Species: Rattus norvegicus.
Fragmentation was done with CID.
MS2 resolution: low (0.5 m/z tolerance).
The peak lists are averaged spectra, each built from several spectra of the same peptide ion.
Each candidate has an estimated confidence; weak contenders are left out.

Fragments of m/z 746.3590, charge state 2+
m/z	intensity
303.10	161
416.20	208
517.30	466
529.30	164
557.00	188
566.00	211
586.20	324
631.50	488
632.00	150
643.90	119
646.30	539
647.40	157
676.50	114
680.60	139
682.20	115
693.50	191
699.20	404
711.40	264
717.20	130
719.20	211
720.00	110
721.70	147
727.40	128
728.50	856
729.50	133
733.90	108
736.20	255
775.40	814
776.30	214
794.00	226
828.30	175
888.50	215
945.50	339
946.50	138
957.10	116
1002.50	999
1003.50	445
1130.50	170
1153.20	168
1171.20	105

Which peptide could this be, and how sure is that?
* ETMQGGLEETLQR | very strong

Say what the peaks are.
303.10 y2, 416.20 y3, 517.30 y4, 529.30 b5-H2O, 566.00 y10 2+, 586.20 b6-H2O, 631.50 y11 2+, 646.30 y5, 647.40 y5 13C, 699.20 b7-H2O, 717.20 b7, 775.40 y6, 776.30 y6 13C, 828.30 b8-H2O, 888.50 y7, 945.50 y8, 946.50 y8 13C, 1002.50 y9, 1003.50 y9 13C, 1130.50 y10